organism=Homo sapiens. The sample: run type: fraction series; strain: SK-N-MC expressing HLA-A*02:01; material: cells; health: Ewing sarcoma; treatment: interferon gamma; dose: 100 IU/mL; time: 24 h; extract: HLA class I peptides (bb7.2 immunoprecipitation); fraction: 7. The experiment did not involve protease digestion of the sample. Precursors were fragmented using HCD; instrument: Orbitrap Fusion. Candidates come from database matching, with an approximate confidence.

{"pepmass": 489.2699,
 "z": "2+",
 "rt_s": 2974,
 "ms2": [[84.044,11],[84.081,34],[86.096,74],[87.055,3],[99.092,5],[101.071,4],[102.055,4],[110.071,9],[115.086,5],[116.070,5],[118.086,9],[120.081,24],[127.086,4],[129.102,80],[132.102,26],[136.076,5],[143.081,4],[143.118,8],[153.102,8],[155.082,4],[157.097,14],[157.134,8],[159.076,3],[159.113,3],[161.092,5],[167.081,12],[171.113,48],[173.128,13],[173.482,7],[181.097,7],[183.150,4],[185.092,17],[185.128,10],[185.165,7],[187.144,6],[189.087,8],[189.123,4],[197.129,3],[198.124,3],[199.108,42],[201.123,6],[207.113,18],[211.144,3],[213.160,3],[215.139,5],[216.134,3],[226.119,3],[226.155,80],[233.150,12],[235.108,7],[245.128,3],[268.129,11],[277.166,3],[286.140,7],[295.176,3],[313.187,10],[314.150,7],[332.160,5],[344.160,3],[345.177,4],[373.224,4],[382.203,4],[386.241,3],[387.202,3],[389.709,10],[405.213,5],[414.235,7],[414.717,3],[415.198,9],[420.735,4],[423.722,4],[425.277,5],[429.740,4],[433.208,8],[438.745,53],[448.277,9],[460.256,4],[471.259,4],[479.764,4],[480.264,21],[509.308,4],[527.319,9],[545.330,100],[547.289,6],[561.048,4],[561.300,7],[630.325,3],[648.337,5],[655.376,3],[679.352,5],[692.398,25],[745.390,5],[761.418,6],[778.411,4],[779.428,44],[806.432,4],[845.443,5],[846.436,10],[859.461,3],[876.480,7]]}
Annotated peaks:
  132.102 y1 +L
  233.150 y2 +T
  448.277 y4 +KS
  545.330 y5 +P
  692.398 y6 +F
  779.428 y7 +S
  876.480 y8 +P
  438.745 y8^2
  199.108 b2 +TP
  286.140 b3 +S
  433.208 b4 +F
  745.390 b7 +PKS
  846.436 b8 +T
  423.722 b8^2
  215.139 y2-H2O
  527.319 y5-H2O
  761.418 y7-H2O
  859.461 y8-NH3
  429.740 y8-H2O^2
  181.097 b2-H2O
  268.129 b3-H2O
  415.198 b4-H2O
  414.717 b8-H2O^2
  171.113 a2
  405.213 a4
  480.264 prec-H2O^2
  157.097 int PS-CO
  161.092 int ST-CO
  167.081 int PS-H2O
  185.092 int PS
  189.087 int ST
  198.124 int KS-H2O
  207.113 int SF-CO
  216.134 int KS
  226.155 int PK
  235.108 int SF
  245.128 int FP
  295.176 int PKS-H2O
  313.187 int PKS
  314.150 int PSF-H2O
  332.160 int PSF
  373.224 int FPK
  414.235 int PKST
  460.256 int SFPK
  84.081 imm K-NH3
  86.096 imm L/I
  120.081 imm F
Best match: TPSFPKSTL
Match confidence: almost certain, 99%
Also possible: n/a
Modifications: none
Calculated monoisotopic mass: 976.5229 Da
Matched intensity: 70%
Neutral mass: 976.525 Da
Residues the ladder does not order: K6-S7